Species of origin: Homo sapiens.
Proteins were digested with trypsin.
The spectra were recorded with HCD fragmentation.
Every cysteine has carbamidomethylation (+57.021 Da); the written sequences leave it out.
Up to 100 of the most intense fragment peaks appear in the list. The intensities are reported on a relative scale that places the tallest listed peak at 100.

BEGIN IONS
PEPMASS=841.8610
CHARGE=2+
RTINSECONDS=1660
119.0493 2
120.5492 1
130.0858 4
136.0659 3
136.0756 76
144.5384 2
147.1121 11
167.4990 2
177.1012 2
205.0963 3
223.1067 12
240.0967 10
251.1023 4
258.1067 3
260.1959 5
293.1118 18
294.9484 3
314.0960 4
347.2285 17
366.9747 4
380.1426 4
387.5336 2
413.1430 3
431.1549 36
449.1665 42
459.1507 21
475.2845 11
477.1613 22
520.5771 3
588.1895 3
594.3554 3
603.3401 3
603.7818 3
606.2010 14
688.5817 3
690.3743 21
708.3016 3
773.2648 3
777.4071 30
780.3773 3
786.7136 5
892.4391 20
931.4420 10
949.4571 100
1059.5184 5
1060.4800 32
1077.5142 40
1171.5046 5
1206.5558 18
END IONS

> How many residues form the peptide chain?
15 amino acid residues.

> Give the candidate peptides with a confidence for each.
[Gln->pyro-Glu]-QDSYEQGDSSQQSLK
Confidence: secure, 99%

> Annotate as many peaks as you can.
130.09 is y1-NH3, 136.08 is imm(Y), 147.11 is y1, 223.11 is SY-CO internal, 240.10 is EQ-H2O internal, 251.10 is SY internal, 258.11 is EQ internal, 260.20 is y2, 293.11 is YE internal, 314.10 is b3, 347.23 is y3, 380.14 is SYE internal, 449.17 is a4, 459.15 is b4-H2O, 475.28 is y4, 477.16 is b4, 588.19 is b5-H2O, 603.34 is y5, 603.78 is y11++, 606.20 is b5, 690.37 is y6, 773.26 is b7-H2O, 777.41 is y7, 892.44 is y8, 931.44 is y9-H2O, 949.46 is y9, 1060.48 is y10-NH3, 1077.51 is y10, 1206.56 is y11

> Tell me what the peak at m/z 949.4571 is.
The ion y9 accounts for m/z 949.4571: the last 9 residues (GDSSQQSLK), charge 1+.

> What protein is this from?
Zinc finger C2HC domain-containing protein 1C (ZC2HC1C, Q53FD0), residues 32 to 46.